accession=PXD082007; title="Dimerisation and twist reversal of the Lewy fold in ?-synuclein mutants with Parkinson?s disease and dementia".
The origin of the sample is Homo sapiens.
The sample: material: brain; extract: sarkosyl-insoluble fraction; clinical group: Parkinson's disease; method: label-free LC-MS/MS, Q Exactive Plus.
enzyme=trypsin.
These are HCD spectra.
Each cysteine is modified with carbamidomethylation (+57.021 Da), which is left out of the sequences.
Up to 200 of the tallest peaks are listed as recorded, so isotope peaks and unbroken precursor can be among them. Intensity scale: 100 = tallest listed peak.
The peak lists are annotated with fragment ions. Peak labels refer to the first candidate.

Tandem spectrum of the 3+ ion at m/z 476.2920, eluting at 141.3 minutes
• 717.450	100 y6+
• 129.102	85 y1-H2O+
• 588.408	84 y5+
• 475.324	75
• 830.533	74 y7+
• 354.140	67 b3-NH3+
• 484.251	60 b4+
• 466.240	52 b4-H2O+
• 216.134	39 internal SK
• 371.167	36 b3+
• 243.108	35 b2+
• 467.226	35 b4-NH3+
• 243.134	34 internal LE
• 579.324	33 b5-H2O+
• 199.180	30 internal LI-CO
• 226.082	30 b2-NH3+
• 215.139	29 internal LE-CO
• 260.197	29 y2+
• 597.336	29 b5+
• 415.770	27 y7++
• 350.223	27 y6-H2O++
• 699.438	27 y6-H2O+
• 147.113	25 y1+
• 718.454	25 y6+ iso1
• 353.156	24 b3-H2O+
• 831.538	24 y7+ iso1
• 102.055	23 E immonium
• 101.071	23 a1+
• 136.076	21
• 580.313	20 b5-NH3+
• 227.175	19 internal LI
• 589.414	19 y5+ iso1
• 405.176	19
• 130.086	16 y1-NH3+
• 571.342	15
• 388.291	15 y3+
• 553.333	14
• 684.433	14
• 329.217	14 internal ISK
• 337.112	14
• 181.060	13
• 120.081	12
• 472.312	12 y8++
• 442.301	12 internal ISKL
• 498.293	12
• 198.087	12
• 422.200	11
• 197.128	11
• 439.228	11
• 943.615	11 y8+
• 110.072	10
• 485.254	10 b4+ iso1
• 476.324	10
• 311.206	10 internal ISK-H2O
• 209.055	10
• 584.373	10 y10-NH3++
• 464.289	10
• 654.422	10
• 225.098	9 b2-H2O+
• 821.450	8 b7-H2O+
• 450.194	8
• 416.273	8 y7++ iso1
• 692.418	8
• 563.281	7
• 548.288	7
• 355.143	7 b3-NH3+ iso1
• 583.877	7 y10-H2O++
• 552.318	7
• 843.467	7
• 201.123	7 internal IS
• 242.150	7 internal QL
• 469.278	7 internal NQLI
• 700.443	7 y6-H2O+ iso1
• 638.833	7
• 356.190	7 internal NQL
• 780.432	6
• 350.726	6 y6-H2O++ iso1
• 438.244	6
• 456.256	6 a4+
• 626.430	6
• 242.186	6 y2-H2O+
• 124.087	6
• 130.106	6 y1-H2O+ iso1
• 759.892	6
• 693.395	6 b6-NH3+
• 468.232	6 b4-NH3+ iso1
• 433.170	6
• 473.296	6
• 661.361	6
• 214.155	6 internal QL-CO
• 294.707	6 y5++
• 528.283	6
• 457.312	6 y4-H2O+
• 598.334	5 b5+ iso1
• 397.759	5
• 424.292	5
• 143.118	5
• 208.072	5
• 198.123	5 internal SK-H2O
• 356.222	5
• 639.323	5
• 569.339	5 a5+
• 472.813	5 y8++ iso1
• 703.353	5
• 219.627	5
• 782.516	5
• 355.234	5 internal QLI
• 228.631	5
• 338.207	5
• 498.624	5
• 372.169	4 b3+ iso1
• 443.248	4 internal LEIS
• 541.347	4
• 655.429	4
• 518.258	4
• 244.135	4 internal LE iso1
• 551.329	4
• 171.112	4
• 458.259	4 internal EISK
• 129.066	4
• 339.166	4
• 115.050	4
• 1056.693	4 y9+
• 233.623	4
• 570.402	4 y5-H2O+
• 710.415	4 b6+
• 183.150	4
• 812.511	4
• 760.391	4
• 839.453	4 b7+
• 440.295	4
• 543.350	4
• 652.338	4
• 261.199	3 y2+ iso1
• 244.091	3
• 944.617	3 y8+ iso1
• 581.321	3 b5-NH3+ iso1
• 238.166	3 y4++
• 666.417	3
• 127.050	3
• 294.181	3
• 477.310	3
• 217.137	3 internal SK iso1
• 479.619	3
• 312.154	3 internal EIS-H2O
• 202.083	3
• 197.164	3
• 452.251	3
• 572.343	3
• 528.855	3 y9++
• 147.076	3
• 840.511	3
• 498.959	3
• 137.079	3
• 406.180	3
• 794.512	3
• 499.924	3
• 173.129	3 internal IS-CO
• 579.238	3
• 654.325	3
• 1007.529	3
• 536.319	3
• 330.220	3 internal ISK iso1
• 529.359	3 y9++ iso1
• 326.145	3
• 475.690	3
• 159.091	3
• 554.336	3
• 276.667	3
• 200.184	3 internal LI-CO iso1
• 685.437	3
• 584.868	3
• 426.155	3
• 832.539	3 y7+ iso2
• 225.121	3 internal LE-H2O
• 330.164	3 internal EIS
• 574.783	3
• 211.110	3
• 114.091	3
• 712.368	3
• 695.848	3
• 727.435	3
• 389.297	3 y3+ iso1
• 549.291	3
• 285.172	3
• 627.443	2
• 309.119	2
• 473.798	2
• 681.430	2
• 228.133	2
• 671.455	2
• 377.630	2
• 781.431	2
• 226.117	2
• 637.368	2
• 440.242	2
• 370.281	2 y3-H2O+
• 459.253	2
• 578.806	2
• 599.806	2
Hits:
1) QNQLILEISKLK - firm
Calculated monoisotopic mass: 1425.8555 Da | Explained intensity: 69% | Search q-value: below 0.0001 | Source protein: A-kinase anchor protein 9 (AKAP9, Q99996) | Stretches of unproven order: Q1-N2